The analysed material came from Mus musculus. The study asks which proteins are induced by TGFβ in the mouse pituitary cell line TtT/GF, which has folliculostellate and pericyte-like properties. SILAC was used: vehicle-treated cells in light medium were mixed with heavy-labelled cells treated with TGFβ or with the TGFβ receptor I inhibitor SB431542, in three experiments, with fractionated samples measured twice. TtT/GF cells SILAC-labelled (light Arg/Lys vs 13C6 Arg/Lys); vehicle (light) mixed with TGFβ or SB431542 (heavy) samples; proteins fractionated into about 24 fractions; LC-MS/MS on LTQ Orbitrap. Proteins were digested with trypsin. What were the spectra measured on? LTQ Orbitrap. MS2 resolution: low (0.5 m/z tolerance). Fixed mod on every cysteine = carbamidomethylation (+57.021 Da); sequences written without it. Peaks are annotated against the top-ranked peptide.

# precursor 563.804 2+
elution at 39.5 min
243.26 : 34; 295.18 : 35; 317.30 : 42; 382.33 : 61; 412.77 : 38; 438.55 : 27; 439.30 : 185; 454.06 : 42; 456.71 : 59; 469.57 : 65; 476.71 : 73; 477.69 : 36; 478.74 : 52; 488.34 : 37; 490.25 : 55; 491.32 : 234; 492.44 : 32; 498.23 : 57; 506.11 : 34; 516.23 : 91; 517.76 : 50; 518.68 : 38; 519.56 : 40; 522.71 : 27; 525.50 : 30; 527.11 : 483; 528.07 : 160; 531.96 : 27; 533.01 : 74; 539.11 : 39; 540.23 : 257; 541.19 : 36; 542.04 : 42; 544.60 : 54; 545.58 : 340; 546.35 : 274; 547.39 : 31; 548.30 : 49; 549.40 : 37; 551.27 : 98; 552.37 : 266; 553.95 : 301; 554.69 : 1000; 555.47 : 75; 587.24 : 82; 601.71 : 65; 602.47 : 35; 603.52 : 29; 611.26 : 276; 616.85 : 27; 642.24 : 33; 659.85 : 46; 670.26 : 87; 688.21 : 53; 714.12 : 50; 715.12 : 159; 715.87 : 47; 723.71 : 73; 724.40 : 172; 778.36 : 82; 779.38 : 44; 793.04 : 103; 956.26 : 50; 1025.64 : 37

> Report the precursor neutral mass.
By the relation M = (m/z − 1.00728) × 2, M is 1125.593 Da.

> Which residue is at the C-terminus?
Arginine (R).

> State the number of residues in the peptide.
A total of 11 residues.

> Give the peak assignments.
295.18 y2, 439.30 y4, 478.74 y9^2+, 498.23 b5-H2O, 516.23 b5, 540.23 y5, 541.19 y5 isotope, 554.69 precursor-H2O^2+, 587.24 b6, 611.26 y6, 670.26 b7-H2O, 724.40 y7

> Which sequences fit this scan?
VATMLATGSNR(+6.02) - 0.99

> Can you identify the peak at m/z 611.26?
m/z 611.26 is y6: the last 6 residues (ATGSNR), charge 1+.

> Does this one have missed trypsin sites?
Zero.

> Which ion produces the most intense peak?
The peak at m/z 554.69 belongs to precursor-H2O^2+, i.e. the whole peptide after loss of water.